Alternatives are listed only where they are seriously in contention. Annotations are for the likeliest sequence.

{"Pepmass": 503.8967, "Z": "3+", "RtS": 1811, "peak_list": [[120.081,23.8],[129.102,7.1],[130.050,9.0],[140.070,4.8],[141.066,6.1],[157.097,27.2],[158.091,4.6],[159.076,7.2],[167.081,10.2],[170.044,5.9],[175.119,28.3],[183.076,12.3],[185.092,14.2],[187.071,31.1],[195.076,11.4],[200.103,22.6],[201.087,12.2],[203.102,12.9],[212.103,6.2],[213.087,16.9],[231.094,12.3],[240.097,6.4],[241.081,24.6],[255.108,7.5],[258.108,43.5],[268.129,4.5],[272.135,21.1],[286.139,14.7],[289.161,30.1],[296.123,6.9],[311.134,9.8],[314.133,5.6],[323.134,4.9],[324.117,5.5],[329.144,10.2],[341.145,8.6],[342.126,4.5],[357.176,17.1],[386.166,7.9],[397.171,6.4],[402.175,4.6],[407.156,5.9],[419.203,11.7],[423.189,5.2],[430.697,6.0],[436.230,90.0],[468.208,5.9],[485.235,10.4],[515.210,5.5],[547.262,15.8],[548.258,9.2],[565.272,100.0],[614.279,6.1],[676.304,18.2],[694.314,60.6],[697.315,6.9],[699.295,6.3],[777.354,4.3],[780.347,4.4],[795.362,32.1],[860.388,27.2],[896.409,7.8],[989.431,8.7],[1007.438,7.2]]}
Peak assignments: y1+ +R at 175.12, y2+ +N at 289.16, y3+ +F at 436.23, y4+ +E at 565.27, y5+ +E at 694.31, y6+ +T at 795.36, y7+ +T at 896.41, b2+ +VG at 157.10, b3+ +E at 286.14, b4+ +A at 357.18, b5+ +Q at 485.24, b6+ +E at 614.28, y1-NH3+ at 158.09, y2-NH3+ at 272.14, y3-NH3+ at 419.20, y4-H2O+ at 547.26, y5-H2O+ at 676.30, y6-H2O+ at 777.35, y8-H2O+ at 1007.44, b3-H2O+ at 268.13, b5-NH3+ at 468.21, b7-H2O+ at 697.32, a2+ at 129.10, int. GE-CO at 159.08, int. EA-H2O at 183.08, int. TT-H2O at 185.09, int. GE at 187.07, int. AQ at 200.10, int. EA at 201.09, int. TT at 203.10, int. QE-H2O at 240.10, int. QE at 258.11, int. EAQ-H2O at 311.13, int. EAQ at 329.14, int. GEAQ at 386.17, imm F at 120.08
Candidates, best first:
- VGEAQETTEEFNR (prob. 99%)
Modified residues: none; Calculated mass: 1508.6743 Da; Mass error: -4.0 ppm; Intensity explained: 76%; Protein match: Cyclin-D1-binding protein 1 (CCNDBP1, O95273); Taxon: Homo sapiens; Neutral mass: 1508.668 Da; Residues the ladder does not order: V1-G2

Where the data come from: The specimen is from Homo sapiens. Enzyme: trypsin. Fragmented by HCD.